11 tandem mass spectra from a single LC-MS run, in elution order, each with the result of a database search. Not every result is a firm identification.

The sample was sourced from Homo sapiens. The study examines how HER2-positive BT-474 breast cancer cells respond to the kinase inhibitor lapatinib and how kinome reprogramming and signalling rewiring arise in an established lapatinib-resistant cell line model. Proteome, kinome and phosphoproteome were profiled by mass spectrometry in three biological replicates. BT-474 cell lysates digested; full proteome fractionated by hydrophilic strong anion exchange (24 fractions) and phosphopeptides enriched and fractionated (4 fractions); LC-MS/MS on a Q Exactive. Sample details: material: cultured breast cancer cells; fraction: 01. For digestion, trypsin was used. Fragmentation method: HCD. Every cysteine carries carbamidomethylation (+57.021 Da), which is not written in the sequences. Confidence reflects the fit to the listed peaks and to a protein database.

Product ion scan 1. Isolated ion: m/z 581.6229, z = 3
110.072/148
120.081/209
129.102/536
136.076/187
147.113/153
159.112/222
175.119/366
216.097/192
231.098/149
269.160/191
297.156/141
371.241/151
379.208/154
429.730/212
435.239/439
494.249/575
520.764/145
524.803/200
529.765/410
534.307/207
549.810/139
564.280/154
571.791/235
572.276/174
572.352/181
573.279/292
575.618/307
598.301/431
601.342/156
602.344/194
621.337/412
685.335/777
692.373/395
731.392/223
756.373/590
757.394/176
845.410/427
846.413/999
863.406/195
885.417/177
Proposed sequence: KKHFSETEASYIM[Oxidation]R (99%)
Modified residues: oxidation on M13 | Calculated mass: 1741.8458 Da | Measured neutral mass: 1741.847 Da
Fragment assignments:
175.12 → y1
435.24 → y3
598.30 → y4
685.34 → y5
756.37 → y6
885.42 → y7
129.10 → b2^2
757.39 → b6
379.21 → b6^2
429.73 → b7^2
494.25 → b8^2
529.77 → b9^2
573.28 → b10^2
371.24 → y3-CH4SO
534.31 → y4-CH4SO
621.34 → y5-CH4SO
692.37 → y6-CH4SO
520.76 → b9-H2O^2
564.28 → b10-H2O^2
575.62 → precursor-H2O^3
231.10 → int. ET
110.07 → immonium H
120.08 → immonium F
136.08 → immonium Y

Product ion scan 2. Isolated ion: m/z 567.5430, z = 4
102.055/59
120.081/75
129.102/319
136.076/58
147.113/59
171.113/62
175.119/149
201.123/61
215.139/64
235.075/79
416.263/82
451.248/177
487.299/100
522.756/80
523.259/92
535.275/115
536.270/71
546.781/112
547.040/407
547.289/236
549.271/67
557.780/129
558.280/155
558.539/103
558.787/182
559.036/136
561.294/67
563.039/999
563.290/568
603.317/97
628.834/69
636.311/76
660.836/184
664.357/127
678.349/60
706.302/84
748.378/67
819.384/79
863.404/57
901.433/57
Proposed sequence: EFKRETGVDLTKDNM[Oxidation]ALQR (99%)
Modified residues: oxidation on M15 | Calculated mass: 2266.1376 Da | Measured neutral mass: 2266.143 Da
Fragment assignments:
175.12 → y1
416.26 → y3
487.30 → y4
748.38 → y6
863.40 → y7
546.78 → y9^2
603.32 → y10^2
660.84 → y11^2
664.36 → y17^3
628.83 → y11-CH4SO^2
522.76 → b9-H2O^2
102.06 → a1
563.04 → precursor-H2O^4
563.29 → precursor-NH3^4
215.14 → int. LT
120.08 → immonium F
523.26 → b9-H2O^2 M+1

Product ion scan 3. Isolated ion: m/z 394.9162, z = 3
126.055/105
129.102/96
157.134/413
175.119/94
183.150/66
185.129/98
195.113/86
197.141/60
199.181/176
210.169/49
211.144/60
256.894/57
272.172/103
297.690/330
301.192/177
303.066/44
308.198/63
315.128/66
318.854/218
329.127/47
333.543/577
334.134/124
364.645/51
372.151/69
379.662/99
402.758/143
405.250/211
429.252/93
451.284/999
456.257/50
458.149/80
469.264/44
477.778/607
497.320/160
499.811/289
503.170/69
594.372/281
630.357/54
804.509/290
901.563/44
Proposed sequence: AIPPPLPPKPR (99%)
Modified residues: none | Calculated mass: 1181.7285 Da | Measured neutral mass: 1181.727 Da
Fragment assignments:
175.12 → y1
272.17 → y2
497.32 → y4
594.37 → y5
297.69 → y5^2
804.51 → y7
402.76 → y7^2
901.56 → y8
451.28 → y8^2
301.19 → y8^3
499.81 → y9^2
333.54 → y9^3
185.13 → b2
157.13 → a2
183.15 → int. IP-CO
195.11 → int. PP
211.14 → int. IP
308.20 → int. IPP
405.25 → int. IPPP

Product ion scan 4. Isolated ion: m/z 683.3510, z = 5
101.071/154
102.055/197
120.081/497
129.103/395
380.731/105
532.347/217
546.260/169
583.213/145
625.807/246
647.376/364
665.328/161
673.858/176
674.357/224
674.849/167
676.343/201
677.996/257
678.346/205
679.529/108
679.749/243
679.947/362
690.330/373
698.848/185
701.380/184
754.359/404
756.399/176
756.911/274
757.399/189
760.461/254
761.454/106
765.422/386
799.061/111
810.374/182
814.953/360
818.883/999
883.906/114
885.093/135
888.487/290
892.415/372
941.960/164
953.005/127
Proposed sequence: KEELAQSQHAQEQEFVQKQQQELDGSLKK at M+1 (90%)
Modified residues: none | Calculated mass: 3410.7066 Da | Measured neutral mass: 3411.719 Da (M+1 peak)
Fragment assignments:
532.35 → y5
647.38 → y6
760.46 → y7
380.73 → y7^2
701.38 → y12^2
765.42 → y13^2
814.95 → y14^2
888.49 → y15^2
953.01 → y16^2
625.81 → b11^2
690.33 → b12^2
754.36 → b13^2
818.88 → b14^2
546.26 → b14^3
892.42 → b15^2
941.96 → b16^2
799.06 → b20^3
129.10 → y1-H2O
756.40 → y13-H2O^2
756.91 → y13-NH3^2
810.37 → b14-NH3^2
883.91 → b15-NH3^2
679.75 → precursor-NH3^5
101.07 → immonium Q
102.06 → immonium E
120.08 → immonium F
679.95 → precursor-NH3^5 M+1

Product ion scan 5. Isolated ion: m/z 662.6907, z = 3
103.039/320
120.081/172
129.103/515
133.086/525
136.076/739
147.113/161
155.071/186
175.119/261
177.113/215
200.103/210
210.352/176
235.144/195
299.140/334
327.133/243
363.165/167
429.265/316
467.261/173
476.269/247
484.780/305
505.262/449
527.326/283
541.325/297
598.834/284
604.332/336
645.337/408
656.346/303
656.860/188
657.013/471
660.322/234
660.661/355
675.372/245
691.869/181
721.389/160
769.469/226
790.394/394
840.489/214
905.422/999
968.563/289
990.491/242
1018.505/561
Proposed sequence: LRKELEAQLDDAVAEASK (99%)
Modified residues: none | Calculated mass: 1985.0429 Da | Measured neutral mass: 1985.050 Da
Fragment assignments:
147.11 → y1
505.26 → y5
604.33 → y6
675.37 → y7
790.39 → y8
905.42 → y9
1018.51 → y10
527.33 → b4
769.47 → b6
840.49 → b7
968.56 → b8
484.78 → b8^2
541.33 → b9^2
598.83 → b10^2
656.35 → b11^2
691.87 → b12^2
129.10 → y1-H2O
476.27 → b8-NH3^2
657.01 → precursor-NH3^3
200.10 → int. AQ

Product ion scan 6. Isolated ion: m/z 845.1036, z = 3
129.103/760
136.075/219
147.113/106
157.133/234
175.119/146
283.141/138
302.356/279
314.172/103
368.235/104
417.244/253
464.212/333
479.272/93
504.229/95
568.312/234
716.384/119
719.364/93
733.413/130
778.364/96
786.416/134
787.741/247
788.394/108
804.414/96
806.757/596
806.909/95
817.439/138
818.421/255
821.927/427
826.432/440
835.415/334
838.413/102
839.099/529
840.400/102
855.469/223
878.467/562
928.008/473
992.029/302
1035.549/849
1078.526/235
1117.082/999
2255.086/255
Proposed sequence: DGKYSQVLANGLDNKLREDLER (90%)
Modified residues: none | Calculated mass: 2532.2932 Da | Measured neutral mass: 2532.289 Da
Fragment assignments:
175.12 → y1
417.24 → y3
786.42 → y13^2
821.93 → y14^2
878.47 → y15^2
928.01 → y16^2
992.03 → y17^2
1035.55 → y18^2
1117.08 → y19^2
806.76 → y21^3
464.21 → b4
778.36 → b7
283.14 → b3-H2O
839.10 → precursor-H2O^3
136.08 → immonium Y

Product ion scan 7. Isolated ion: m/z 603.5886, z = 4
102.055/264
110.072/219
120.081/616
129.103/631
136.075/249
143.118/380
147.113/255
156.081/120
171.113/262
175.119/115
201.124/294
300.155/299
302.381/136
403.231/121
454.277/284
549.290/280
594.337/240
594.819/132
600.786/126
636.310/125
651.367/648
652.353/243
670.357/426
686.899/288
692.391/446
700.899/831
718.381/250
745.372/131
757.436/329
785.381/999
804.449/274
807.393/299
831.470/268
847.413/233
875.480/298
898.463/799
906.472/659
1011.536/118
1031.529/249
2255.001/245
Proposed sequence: GIIYRDLKLDNVLLDSEGHIK (99%)
Modified residues: none | Calculated mass: 2410.3220 Da | Measured neutral mass: 2410.325 Da
Fragment assignments:
147.11 → y1
454.28 → y4
670.36 → y6
785.38 → y7
898.46 → y8
300.16 → y8^3
1011.54 → y9
171.11 → b2
718.38 → b6
831.47 → b7
594.34 → b10^2
651.37 → b11^2
700.90 → b12^2
757.44 → b13^2
129.10 → y1-H2O
652.35 → y6-H2O
692.39 → b12-NH3^2
143.12 → a2
804.45 → precursor^3
102.06 → immonium E
110.07 → immonium H
136.08 → immonium Y

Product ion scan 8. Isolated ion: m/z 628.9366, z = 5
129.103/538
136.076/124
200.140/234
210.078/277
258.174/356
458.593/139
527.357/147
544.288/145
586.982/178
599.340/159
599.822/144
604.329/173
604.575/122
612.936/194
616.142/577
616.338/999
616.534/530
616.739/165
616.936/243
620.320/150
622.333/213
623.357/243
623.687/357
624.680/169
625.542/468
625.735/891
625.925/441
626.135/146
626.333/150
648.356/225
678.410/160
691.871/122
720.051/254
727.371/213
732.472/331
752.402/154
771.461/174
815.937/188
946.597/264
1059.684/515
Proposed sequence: RLQEAEKQSQALQQELAM[Oxidation]LREELRAR (90%)
Modified residues: oxidation on M18 | Calculated mass: 3139.6520 Da | Measured neutral mass: 3139.647 Da
Fragment assignments:
258.17 → y4^2
458.59 → y11^3
815.94 → y13^2
544.29 → y13^3
586.98 → y14^3
624.68 → y15^3
648.36 → y16^3
720.05 → y18^3
727.37 → b6
599.82 → b10^2
691.87 → b12^2
622.33 → y10-NH3^2
626.33 → b11-H2O^2
616.14 → precursor-CH4SO^5
625.54 → precursor-NH3^5
616.34 → precursor-CH4SO^5 M+1
616.53 → precursor-CH4SO^5 M+2
616.74 → precursor-CH4SO^5 M+3

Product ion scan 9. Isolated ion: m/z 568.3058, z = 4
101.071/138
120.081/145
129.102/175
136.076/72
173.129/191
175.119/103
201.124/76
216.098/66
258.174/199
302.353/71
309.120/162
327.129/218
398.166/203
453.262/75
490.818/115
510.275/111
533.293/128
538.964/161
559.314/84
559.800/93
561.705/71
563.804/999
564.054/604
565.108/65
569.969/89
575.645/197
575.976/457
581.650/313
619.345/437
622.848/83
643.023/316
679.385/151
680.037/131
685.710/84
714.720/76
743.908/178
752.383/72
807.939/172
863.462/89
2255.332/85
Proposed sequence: QSQALQQELAMLREELRAR (99%)
Modified residues: none | Calculated mass: 2269.1961 Da | Measured neutral mass: 2269.194 Da
Fragment assignments:
175.12 → y1
258.17 → y4^2
622.85 → y10^2
679.39 → y11^2
453.26 → y11^3
743.91 → y12^2
807.94 → y13^2
538.96 → y13^3
581.65 → y14^3
619.35 → y15^3
643.02 → y16^3
685.71 → y17^3
714.72 → y18^3
216.10 → b2
863.46 → y14-NH3^2
327.13 → b3-NH3
398.17 → b4-NH3
101.07 → a1
563.80 → precursor-H2O^4
564.05 → precursor-NH3^4

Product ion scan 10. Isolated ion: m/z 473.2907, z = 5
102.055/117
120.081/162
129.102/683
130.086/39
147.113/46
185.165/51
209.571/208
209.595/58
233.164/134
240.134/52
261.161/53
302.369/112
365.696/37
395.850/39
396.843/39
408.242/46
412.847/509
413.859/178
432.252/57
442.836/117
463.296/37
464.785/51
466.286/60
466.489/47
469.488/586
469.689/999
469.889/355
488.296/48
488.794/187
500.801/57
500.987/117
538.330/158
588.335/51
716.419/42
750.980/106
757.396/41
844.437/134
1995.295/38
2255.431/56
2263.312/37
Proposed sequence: EKQSKFILALKVLFKAQLEK at M+1 (90%)
Modified residues: none | Calculated mass: 2360.4195 Da | Measured neutral mass: 2361.417 Da (M+1 peak)
Fragment assignments:
147.11 → y1
588.34 → y5
432.25 → y7^2
488.79 → y8^2
538.33 → y9^2
463.30 → y12^3
750.98 → y13^2
500.99 → y13^3
129.10 → y1-H2O
130.09 → y1-NH3
240.13 → b2-H2O
365.70 → b6-H2O^2
102.06 → a1
469.49 → precursor-H2O^5
469.69 → precursor-NH3^5
233.16 → int. FI-CO
261.16 → int. FI
120.08 → immonium F
469.89 → precursor-NH3^5 M+1

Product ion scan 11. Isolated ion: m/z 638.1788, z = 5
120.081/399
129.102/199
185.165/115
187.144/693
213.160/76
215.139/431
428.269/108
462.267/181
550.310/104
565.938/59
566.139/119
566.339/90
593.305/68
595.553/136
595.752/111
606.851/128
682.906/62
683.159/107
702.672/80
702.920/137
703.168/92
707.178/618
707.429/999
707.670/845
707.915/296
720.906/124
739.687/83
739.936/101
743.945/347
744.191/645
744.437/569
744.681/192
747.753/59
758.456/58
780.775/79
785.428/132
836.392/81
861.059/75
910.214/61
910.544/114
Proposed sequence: TLFPGTDHIDQLKLILRLVGTPGAELLKK (60%); alternatively something unlisted (40%)
Measured neutral mass: 3185.858 Da
Fragment assignments:
428.27 → y8^2
861.06 → y16^2
910.21 → y25^3
565.94 → y26^5
215.14 → b2
744.44 → b20^3
129.10 → y1-H2O
187.14 → a2
120.08 → immonium F
566.14 → y26^5 M+1
566.34 → y26^5 M+2
910.54 → y25^3 M+1